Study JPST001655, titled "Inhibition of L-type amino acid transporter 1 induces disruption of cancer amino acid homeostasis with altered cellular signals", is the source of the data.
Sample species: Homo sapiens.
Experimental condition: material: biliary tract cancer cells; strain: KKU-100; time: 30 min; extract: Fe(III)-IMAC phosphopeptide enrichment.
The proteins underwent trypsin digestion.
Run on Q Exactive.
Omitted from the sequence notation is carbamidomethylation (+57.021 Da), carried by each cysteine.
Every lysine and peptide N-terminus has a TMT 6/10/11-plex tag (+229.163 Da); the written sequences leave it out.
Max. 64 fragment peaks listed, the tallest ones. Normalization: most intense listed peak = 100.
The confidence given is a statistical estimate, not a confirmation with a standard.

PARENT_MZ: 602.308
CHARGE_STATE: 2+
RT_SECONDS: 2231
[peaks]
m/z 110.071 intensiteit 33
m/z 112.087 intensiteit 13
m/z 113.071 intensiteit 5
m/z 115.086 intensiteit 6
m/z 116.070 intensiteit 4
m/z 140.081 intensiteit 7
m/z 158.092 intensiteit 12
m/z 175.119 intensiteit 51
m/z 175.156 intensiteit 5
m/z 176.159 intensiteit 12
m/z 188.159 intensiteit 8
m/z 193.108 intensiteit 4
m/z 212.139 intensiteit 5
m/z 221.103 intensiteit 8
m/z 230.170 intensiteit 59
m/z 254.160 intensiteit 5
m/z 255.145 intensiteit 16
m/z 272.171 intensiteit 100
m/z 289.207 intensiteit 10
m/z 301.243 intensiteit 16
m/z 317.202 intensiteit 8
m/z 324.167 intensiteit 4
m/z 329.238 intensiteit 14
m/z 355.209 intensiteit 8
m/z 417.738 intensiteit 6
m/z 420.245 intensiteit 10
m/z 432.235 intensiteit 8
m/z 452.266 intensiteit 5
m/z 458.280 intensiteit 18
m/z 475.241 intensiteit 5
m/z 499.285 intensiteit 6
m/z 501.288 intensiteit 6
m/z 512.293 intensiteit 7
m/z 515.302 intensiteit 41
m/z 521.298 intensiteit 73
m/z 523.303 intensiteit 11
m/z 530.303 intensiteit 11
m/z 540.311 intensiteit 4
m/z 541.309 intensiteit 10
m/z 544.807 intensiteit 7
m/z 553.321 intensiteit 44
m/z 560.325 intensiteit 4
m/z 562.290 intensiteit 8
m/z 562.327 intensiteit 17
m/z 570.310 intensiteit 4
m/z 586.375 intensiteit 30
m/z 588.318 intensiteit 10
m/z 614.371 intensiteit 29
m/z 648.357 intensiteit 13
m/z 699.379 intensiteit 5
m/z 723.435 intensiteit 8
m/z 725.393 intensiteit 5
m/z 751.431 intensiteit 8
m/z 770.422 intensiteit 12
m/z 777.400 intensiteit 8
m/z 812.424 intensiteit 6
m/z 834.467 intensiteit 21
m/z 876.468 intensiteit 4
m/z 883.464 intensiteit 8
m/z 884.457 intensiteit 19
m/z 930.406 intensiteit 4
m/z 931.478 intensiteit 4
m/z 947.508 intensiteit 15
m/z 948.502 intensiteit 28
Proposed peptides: {"VEGVHT[Phospho]PR": "99%"}
PTMs: phosphorylation on T6 | Elemental formula: C46[13C]4H84N14[15N]O17P | Intensity explained: 58% | Cleavages seen: 7 of 7 | Protein: Phosphofurin acidic cluster sorting protein 1 (PACS1, Q6VY07) | Taxon: Homo sapiens | Neutral mass: 1202.601 Da
Explained peaks: {"110.071": "imm(H)", "112.087": "imm(R-NH3)", "158.092": "y1-NH3", "175.119": "y1", "230.170": "intact tag", "254.160": "y2-H2O", "255.145": "y2-NH3", "272.171": "y2", "301.243": "a1", "329.238": "b1", "355.209": "y3-H3PO4", "417.738": "b6-H3PO4(2+)", "458.280": "b2", "515.302": "b3", "553.321": "parent-H3PO4(2+)", "586.375": "a4", "614.371": "b4", "648.357": "y6-H3PO4", "723.435": "a5", "751.431": "b5", "777.400": "y7-H3PO4", "834.467": "b6-H3PO4"}